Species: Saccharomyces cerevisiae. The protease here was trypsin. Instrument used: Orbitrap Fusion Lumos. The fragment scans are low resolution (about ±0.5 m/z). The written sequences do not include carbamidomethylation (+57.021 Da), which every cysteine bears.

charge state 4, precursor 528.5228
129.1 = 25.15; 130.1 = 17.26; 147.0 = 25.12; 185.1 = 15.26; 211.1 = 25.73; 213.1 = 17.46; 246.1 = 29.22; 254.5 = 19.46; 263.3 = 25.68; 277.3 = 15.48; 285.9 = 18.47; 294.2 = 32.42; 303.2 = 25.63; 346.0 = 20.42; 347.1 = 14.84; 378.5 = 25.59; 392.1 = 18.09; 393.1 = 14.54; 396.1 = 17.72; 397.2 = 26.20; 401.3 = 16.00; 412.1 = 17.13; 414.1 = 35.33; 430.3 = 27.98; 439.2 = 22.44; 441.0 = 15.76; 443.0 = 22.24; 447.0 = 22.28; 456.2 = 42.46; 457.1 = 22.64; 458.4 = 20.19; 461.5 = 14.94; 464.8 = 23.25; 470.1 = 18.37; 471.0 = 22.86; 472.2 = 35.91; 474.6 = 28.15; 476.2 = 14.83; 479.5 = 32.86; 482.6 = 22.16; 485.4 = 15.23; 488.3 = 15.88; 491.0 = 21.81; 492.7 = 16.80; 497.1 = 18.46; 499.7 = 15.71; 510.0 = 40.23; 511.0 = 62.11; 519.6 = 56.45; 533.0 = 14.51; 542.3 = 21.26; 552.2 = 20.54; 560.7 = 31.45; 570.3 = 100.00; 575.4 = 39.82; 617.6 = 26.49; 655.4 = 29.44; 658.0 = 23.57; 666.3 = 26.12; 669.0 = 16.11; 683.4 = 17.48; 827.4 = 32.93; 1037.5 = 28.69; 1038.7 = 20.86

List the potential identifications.
RGQNNIPLT[+79.9663]PLATNTHQR - very strong

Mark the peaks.
303.2 → y2
827.4 → y7
1037.5 → y9
519.6 → y9 2+
456.2 → b4
570.3 → b5
285.9 → b5 2+
683.4 → b6
560.7 → y10-H3PO4 2+
617.6 → y11-H3PO4 2+
439.2 → b4-NH3
552.2 → b5-H2O
129.1 → a1
542.3 → a5
655.4 → y5 or a6
666.3 → y11 2+ or b6-NH3
1038.7 → y9 13C

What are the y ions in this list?
y2, y7 and y9.

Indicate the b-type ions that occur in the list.
b4, b5 and b6.

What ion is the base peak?
The identity of the m/z 570.3 peak is b5: the first 5 residues (RGQNN), charge 1+.